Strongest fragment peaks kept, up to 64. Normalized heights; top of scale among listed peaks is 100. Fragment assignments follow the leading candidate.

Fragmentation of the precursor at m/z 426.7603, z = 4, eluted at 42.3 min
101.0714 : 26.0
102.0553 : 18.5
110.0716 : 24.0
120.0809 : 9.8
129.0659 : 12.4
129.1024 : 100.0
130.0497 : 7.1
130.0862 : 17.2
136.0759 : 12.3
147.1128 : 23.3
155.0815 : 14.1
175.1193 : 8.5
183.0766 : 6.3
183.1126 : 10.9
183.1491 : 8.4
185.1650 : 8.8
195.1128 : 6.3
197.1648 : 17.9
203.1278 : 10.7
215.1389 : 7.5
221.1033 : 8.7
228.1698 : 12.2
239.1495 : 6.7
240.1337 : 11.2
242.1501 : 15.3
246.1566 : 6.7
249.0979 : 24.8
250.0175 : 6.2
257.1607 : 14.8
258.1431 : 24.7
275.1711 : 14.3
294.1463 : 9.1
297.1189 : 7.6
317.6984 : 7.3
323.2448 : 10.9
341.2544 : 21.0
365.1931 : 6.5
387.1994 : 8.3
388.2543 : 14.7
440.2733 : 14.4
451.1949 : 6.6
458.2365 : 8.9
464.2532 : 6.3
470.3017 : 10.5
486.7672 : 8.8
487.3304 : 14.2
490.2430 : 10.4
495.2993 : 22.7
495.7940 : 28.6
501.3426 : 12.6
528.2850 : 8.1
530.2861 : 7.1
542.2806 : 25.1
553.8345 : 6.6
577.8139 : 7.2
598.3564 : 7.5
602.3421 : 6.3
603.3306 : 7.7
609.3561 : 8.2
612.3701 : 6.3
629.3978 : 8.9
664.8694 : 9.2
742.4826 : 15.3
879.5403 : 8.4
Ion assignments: immonium Q 101.0714 | immonium E 102.0553 | immonium H 110.0716 | y1-H2O 129.1024 | y1-NH3 130.0862 | y1 147.1128 | b2 228.1698 | y2-H2O 257.1607 | y2-NH3 258.1431 | y2 275.1711 | b3-H2O 323.2448 | b3 341.2544 | internal-VQH 365.1931 | y3 388.2543 | y7 2+ 440.2733 | b4 470.3017 | y8-NH3 2+ 495.7940 | y4 501.3426 | y9 2+ 553.8345 | b5 598.3564 | b10 2+ 602.3421 | y10-NH3 2+ 609.3561 | y5-NH3 612.3701 | y5 629.3978 | y6 742.4826 | y7 879.5403
What it could be:
1) KVLEQVQHIQLLQK, confident
Molecular formula: C77H134N22O21 | Calculated mass: 1703.0094 Da | Precursor mass error: +1.6 ppm | Bonds covered: 11 of 13 | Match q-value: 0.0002 | Species: Felis catus

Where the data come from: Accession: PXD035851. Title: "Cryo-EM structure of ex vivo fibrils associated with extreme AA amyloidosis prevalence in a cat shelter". Sample origin: Felis catus. Conditions of this sample: strain: domestic short hair; material: kidney; health: AA amyloidosis with renal failure; setting: animal shelter. Proteins were proteolysed with trypsin. Instrument used: Q Exactive. Fragmentation used: HCD.